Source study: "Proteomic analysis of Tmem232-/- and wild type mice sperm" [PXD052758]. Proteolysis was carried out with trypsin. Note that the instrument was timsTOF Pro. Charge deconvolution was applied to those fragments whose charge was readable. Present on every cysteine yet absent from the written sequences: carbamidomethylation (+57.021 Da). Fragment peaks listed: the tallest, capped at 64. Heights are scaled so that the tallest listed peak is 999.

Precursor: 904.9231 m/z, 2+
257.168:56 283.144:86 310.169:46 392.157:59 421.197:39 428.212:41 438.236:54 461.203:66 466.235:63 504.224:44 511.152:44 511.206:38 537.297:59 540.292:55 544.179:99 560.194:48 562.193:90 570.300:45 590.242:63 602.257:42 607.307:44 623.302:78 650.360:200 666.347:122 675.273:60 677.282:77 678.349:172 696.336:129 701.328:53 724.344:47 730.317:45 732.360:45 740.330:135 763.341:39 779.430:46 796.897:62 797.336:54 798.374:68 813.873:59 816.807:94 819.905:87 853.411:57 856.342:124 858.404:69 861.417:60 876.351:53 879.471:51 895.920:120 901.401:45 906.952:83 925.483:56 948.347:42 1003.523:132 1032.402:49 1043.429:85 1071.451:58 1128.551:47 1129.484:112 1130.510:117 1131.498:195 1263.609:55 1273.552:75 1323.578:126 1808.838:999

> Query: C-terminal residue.
Lysine (K)

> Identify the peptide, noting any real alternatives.
SELSEEMSHLEVQYK
Conf.: very strong, 99%

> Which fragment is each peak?
438.236: y3
537.297: y4
623.302: y10-H2O^2
666.347: y5
675.273: b6
740.330: y12^2
779.430: y6
796.897: y13^2
861.417: y14^2
895.920: parent-H2O^2
1003.523: y8
1263.609: y10
1808.838: parent

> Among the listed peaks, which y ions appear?
y3, y4, y5, y6, y8, y10, y12, y13 and y14.

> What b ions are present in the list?
b6.